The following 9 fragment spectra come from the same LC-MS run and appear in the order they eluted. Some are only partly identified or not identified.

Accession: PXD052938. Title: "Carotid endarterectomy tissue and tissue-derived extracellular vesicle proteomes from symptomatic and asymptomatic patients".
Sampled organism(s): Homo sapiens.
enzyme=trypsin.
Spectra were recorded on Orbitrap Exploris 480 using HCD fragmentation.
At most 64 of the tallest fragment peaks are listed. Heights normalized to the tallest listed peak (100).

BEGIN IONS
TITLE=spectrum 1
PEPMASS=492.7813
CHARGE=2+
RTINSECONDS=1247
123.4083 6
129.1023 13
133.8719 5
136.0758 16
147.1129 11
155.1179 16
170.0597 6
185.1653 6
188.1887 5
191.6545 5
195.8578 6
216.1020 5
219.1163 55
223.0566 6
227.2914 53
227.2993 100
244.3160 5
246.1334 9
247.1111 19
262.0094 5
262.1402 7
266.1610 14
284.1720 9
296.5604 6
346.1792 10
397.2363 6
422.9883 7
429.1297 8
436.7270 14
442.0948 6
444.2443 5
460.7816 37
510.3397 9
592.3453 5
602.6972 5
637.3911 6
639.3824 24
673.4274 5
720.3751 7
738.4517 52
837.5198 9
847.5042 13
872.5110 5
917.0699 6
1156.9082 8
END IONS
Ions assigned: 129.10: y_1-H2O | 147.11: y_1 | 219.12: a_2 | 247.11: b_2 | 266.16: y_2-H2O | 284.17: y_2 | 346.18: b_3 | 460.78: precursor-CH4SO^2 | 510.34: y_4 | 637.39: b_6-CH4SO | 639.38: y_5 | 738.45: y_6 | 837.52: y_7
Likeliest peptide: M[Oxidation]VVELLHK
Est. probability: 0.99
Competing matches: none
Mass error: +0.7 ppm
Cleavages seen: 6 of 7

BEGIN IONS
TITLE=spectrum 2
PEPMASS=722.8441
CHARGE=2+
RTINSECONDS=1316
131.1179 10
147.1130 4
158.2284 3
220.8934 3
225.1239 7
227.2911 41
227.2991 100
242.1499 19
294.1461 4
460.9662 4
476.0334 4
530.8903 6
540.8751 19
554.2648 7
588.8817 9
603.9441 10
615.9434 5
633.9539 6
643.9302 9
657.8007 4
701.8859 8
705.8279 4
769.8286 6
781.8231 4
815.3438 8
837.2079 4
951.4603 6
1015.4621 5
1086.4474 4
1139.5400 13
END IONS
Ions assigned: 147.11: y_1 | 225.12: b_2-NH3 | 242.15: b_2 | 294.15: y_2 | 554.26: y_4 | 815.34: y_6 | 951.46: y_8-CH4SO | 1015.46: y_8 | 1139.54: y_10-CH4SO
Likeliest peptide: LQSTTVM[Oxidation]NPYM[Oxidation]K
Est. probability: 0.99
Competing matches: none
Mass error: -0.1 ppm
Cleavages seen: 6 of 11

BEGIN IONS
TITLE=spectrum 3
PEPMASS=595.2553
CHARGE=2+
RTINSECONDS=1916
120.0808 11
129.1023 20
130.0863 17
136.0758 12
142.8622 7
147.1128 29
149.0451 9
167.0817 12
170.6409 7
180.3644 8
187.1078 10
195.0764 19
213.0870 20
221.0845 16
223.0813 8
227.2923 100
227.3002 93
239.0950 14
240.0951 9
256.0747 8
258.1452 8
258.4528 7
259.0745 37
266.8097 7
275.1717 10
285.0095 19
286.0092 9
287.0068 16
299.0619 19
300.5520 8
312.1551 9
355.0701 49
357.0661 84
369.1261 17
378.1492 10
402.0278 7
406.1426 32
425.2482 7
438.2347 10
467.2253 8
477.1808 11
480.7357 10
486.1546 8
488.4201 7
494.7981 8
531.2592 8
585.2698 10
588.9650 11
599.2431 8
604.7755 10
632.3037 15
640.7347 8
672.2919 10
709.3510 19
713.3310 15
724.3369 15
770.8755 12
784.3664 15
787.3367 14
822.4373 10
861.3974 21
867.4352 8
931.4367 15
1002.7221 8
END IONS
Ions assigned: 120.08: immonium F | 129.10: y_1-H2O | 130.09: y_1-NH3 | 136.08: immonium Y | 147.11: y_1 | 195.08: b_2-CH4SO | 258.15: y_2-NH3 | 259.07: b_2 | 275.17: y_2 | 378.15: a_3 | 406.14: b_3 | 438.23: y_3 | 477.18: b_4 | 585.27: y_4 | 713.33: y_5 | 784.37: y_6 | 867.44: y_7-CH4SO | 931.44: y_7
Likeliest peptide: [Gln->pyro-Glu]-QM[Oxidation]FAQM[Oxidation]YQK
Est. probability: 0.99
Competing matches: none
Mass error: +1.4 ppm
Cleavages seen: 7 of 8

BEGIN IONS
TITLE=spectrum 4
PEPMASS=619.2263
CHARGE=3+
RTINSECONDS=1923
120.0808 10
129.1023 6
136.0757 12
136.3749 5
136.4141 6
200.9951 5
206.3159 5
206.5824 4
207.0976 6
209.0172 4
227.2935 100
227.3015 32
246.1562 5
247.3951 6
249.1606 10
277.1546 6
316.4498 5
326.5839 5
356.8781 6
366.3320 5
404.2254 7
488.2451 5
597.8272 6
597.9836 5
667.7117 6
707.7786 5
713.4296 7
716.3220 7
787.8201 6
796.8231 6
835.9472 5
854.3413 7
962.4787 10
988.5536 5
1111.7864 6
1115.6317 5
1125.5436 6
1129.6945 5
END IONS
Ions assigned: no ion series assigned
Likeliest peptide: no reliable match

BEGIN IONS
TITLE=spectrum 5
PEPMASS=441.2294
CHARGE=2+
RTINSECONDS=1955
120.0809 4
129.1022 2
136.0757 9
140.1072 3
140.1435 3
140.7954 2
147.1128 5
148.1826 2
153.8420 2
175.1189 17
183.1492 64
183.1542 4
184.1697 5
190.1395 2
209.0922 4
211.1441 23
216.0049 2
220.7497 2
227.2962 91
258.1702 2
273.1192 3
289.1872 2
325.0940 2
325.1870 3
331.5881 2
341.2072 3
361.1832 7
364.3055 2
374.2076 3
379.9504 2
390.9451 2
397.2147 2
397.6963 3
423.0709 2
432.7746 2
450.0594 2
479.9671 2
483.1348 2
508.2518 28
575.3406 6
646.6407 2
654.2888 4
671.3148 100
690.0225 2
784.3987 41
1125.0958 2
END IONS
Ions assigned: 120.08: immonium F | 136.08: immonium Y | 175.12: y_1 | 183.15: a_2 | 211.14: b_2 | 273.12: y_2-NH3 | 361.18: y_3 | 374.21: b_3 | 508.25: y_4 | 654.29: y_5-NH3 | 671.31: y_5 | 784.40: y_6
Likeliest peptide: PLYFADR
Est. probability: 0.80
Competing matches: none

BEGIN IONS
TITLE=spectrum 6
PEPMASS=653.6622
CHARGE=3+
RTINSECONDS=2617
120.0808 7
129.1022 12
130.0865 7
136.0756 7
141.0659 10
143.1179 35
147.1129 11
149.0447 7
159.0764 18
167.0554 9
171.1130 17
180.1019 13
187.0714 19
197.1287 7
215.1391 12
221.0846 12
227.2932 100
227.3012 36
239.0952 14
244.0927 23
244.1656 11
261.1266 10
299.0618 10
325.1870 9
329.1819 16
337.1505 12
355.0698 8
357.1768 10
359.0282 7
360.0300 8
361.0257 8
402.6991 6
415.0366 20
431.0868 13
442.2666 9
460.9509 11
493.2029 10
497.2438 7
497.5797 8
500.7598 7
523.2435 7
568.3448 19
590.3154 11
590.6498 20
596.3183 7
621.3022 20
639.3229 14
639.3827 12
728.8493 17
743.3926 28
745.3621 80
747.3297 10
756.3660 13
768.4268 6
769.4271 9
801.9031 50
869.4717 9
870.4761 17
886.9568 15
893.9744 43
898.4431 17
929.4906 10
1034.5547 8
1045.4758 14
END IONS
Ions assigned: 129.10: y_1-H2O | 130.09: y_1-NH3 | 136.08: immonium Y | 147.11: y_1 | 159.08: a_2 | 187.07: b_2 | 244.09: b_3 | 329.18: a_4 | 357.18: b_4 | 639.32: y_12^2 | 743.39: y_7 | 745.36: y_14^2 | 801.90: y_15^2 | 886.96: y_17^2 | 1034.55: y_9
Likeliest peptide: GEGILPDGGEYKPPSDSLK
Est. probability: 0.90
Competing matches: none
Mass error: +0.8 ppm
Cleavages seen: 8 of 18
Probably mixed in: VAPEEHPTLLTEAPLNPK, 3+, precursor 652.69. Ions: 171.11: b_2 | 244.17: y_2 | 568.34: y_5 | 639.38: y_6 | 768.43: y_7 | 869.47: y_8

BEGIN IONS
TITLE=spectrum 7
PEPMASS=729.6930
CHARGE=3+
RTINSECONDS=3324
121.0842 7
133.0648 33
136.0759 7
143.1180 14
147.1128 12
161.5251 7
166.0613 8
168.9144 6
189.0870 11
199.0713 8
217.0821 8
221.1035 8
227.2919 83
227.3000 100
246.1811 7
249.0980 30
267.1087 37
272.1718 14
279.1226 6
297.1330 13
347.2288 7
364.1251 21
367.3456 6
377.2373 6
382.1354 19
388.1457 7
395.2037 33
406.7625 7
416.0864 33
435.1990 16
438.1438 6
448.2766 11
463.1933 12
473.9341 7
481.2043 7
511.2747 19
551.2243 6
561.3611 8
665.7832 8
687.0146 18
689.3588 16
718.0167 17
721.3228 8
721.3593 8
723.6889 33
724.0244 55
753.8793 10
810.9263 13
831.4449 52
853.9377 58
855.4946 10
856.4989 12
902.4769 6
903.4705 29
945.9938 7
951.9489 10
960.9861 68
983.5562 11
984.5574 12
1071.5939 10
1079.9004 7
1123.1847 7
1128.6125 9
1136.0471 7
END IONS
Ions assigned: 136.08: immonium Y | 249.10: b_2-H2O | 267.11: b_2 | 364.13: b_3-H2O | 382.14: b_3 | 395.20: y_3 | 463.19: b_4-H2O | 481.20: b_4 | 511.27: y_8^2 | 689.36: y_11^2 | 723.69: precursor-H2O^3 | 724.02: precursor-NH3^3 | 753.88: y_12^2 | 853.94: y_14^2 | 903.47: y_15^2 | 960.99: y_16^2
Likeliest peptide: EHDVSLEIQDLRLEDYGR
Est. probability: 0.90
Competing matches: none
Mass error: -1.5 ppm
Cleavages seen: 7 of 17
Probably mixed in: DTNGSQFFITTVK, 2+, precursor 729.37. Ions: 147.11: y_1 | 217.08: b_2 | 246.18: y_2 | 347.23: y_3 | 388.15: b_4 | 448.28: y_4 | 561.36: y_5 | 855.49: y_7 | 983.56: y_8

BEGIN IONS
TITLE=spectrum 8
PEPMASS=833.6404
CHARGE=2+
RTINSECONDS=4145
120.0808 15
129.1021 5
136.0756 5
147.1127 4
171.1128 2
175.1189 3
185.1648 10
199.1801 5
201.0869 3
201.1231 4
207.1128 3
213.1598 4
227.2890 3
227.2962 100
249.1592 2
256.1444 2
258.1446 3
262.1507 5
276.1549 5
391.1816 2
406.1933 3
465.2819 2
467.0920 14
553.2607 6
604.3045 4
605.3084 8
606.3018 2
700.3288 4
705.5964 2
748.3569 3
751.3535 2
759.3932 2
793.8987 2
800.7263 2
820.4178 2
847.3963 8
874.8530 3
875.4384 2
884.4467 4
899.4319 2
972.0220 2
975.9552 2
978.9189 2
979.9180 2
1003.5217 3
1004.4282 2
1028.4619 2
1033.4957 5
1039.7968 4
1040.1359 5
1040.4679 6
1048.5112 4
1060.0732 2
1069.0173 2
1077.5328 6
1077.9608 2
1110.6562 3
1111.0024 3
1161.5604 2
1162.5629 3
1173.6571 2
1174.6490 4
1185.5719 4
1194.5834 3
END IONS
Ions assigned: no ion series assigned
Likeliest peptide: unassigned

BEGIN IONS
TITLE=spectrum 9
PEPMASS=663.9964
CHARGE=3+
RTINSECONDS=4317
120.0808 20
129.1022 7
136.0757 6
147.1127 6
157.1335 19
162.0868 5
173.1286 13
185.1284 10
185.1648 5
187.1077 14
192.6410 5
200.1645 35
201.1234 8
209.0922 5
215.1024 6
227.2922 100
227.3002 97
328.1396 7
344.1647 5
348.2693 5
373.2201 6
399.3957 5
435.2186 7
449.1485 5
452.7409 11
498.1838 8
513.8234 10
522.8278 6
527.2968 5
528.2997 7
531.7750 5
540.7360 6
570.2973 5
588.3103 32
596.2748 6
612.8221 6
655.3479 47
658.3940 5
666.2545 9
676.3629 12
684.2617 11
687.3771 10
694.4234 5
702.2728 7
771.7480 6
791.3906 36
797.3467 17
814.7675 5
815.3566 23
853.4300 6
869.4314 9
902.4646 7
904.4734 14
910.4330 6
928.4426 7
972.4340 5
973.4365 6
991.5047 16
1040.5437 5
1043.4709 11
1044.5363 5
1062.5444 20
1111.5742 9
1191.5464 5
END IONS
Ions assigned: 129.10: y_1-H2O | 147.11: y_1 | 209.09: b_2-H2O | 435.22: y_4 | 452.74: y_8^2 | 498.18: b_5-H2O | 531.78: y_10^2 | 676.36: y_6 | 684.26: b_6-H2O | 702.27: b_6 | 791.39: y_7 | 797.35: b_7-H2O | 815.36: b_7 | 904.47: y_8 | 910.43: b_8-H2O | 928.44: b_8 | 991.50: y_9 | 1044.54: y_10-H2O | 1062.54: y_10
Likeliest peptide: EPSDSWLIASLDLQNSSK
Est. probability: 0.99
Competing matches: none
Mass error: -0.9 ppm
Cleavages seen: 9 of 17